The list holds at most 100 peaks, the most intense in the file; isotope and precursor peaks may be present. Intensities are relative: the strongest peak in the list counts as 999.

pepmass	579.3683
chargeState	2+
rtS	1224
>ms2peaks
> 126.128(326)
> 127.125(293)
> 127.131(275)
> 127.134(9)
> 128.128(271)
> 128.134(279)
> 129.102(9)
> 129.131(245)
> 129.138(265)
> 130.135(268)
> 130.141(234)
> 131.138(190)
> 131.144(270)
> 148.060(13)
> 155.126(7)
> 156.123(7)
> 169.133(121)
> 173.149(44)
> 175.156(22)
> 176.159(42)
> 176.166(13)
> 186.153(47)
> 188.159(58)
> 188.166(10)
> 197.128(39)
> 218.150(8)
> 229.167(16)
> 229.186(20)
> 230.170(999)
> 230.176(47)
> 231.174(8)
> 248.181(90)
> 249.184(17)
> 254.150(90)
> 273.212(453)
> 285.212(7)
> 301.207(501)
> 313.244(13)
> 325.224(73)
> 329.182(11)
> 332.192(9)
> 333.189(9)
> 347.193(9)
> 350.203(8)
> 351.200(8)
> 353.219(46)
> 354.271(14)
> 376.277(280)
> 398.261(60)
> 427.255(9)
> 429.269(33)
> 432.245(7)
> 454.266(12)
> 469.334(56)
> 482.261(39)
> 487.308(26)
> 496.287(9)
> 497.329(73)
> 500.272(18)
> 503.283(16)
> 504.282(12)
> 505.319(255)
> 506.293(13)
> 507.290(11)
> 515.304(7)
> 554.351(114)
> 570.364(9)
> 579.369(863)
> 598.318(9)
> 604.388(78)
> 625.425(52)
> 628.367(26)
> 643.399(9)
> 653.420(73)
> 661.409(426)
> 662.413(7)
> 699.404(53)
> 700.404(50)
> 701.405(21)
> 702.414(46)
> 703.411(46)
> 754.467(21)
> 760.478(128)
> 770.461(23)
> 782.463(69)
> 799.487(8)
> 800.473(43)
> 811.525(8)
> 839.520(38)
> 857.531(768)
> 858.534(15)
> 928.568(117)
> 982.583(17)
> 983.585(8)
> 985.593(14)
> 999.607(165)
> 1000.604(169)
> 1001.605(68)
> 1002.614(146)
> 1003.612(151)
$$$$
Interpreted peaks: 376.277 y1+; 505.319 y2+; 604.388 y3+; 661.409 y4+; 760.478 y5+; 857.531 y6+; 429.269 y6++; 301.207 b1+; 398.261 b2+; 497.329 b3+; 554.351 b4+; 653.420 b5+; 782.463 b6+; 487.308 y2-H2O+; 643.399 y4-H2O+; 839.520 y6-H2O+; 273.212 a1+; 469.334 a3+; 625.425 a5+; 754.467 a6+; 570.364 precursor-H2O++; 579.369 precursor++; 169.133 internal PV-CO; 197.128 internal PV; 254.150 internal PVG; 353.219 internal PVGV; 482.261 internal PVGVE; 230.170 intact tag; 126.128 reporter ion; 127.125 reporter ion; 127.131 reporter ion; 127.134 reporter ion; 128.128 reporter ion; 128.134 reporter ion; 129.131 reporter ion; 129.138 reporter ion; 130.135 reporter ion; 130.141 reporter ion; 131.138 reporter ion; 131.144 reporter ion; 231.174 intact tag M+1; 662.413 y4+ M+1; 858.534 y6+ M+1
Assignment: (+229.16)-APVGVEK(+229.16) [99%]
Chemical formula: C47[13C]8H94N10[15N]2O14
Monoisotopic mass: 1156.7222 Da
Share of listed intensity explained: 82%
Cleavages seen: 6 of 6
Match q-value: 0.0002
Order taken from the database: none

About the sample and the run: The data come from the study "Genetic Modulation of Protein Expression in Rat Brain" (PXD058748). The sample under study is from Rattus norvegicus. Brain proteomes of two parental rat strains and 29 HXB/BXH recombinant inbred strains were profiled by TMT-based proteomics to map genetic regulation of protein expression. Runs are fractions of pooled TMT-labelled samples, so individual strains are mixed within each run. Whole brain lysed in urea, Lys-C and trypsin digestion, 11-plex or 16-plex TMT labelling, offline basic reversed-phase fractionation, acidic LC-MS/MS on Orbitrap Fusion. Recorded for this sample: material: whole brain. Peptides were generated by digestion with trypsin. Fragmentation by HCD; spectra measured on Orbitrap Fusion.